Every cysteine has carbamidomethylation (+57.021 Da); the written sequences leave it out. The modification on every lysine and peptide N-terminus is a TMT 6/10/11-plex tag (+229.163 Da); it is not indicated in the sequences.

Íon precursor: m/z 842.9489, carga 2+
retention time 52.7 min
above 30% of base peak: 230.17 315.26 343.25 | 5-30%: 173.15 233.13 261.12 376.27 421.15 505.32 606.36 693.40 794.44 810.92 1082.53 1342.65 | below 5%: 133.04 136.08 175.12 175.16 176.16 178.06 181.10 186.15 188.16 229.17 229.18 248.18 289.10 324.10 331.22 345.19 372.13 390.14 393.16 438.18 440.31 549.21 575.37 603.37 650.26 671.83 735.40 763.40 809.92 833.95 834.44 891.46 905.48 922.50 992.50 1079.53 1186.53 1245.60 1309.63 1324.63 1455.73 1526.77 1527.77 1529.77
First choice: LPYCQTSTEK
Probability: 99%
Precursor error: -4.5 ppm
Explained intensity: 84%
Backbone bonds with an ion: 9 of 9
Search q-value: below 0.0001
Protein: WD repeat and HMG-box DNA-binding protein 1 (Wdhd1, P59328)
Location: 706-715
Species: Mus musculus
Peak identities: immonium C(cam) 133.04 | immonium Y 136.08 | tag ion 230.17 | internal-PY-CO 233.13 | internal-PY 261.12 | internal-CQ 289.10 | a(1) 315.26 | internal-YC 324.10 | b(1) 343.25 | internal-CQT-H2O 372.13 | y(1) 376.27 | internal-CQT 390.14 | internal-PYC 421.15 | b(2) 440.31 | y(2) 505.32 | internal-PYCQ 549.21 | a(3) 575.37 | b(3) 603.37 | y(3) 606.36 | internal-PYCQT 650.26 | y(9) 2+ 671.83 | y(4) 693.40 | a(4) 735.40 | b(4) 763.40 | y(5) 794.44 | precursor-H2O 2+ 833.95 | precursor-NH3 2+ 834.44 | b(5) 891.46 | y(6)-NH3 905.48 | y(6) 922.50 | b(6) 992.50 | b(7) 1079.53 | y(7) 1082.53 | y(8) 1245.60 | b(9) 1309.63 | y(9)-H2O 1324.63 | y(9) 1342.65

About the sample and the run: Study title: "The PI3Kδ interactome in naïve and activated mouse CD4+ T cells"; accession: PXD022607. The sample comes from Mus musculus. The sample: material: CD4+ T cell blasts; extract: streptavidin affinity purification; mixed: p110δ-AviTag vs control pull-down, unstimulated vs TCR-stimulated. The enzyme used for digestion was trypsin. The mass spectrometer used was Q Exactive Plus, with HCD as the fragmentation method.